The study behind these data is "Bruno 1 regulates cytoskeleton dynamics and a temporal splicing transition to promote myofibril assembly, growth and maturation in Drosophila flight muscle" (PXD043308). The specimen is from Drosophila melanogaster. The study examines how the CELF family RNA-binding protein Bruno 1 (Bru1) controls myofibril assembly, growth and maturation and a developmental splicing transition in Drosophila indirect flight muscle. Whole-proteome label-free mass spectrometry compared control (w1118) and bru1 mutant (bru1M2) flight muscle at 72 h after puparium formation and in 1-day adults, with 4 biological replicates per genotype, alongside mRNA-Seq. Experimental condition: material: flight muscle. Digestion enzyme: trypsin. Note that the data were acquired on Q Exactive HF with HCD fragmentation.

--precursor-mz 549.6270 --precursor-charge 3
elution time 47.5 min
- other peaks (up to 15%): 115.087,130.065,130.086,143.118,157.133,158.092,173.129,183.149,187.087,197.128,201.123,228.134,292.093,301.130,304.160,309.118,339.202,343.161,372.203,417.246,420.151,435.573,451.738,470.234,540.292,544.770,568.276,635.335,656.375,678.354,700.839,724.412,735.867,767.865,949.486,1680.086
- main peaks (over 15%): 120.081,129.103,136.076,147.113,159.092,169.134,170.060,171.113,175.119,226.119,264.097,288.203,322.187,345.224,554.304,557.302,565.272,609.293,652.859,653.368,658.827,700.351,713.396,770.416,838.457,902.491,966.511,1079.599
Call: LGGDPQIQNAVHEIR
Certainty: 0.99
Modified residues: none; Taxon: Drosophila melanogaster; Precursor neutral mass: 1645.859 Da
Fragment assignments:
143.118	a(2)
158.092	y(1)-NH3
171.113	b(2)
175.119	y(1)
228.134	b(3)
288.203	y(2)
339.202	int(PQI)
343.161	b(4)
417.246	y(3)
554.304	y(4)
568.276	b(6)
652.859	y(11)²⁺
653.368	y(5)
724.412	y(6)
838.457	y(7)
949.486	y(8)-NH3
966.511	y(8)
1079.599	y(9)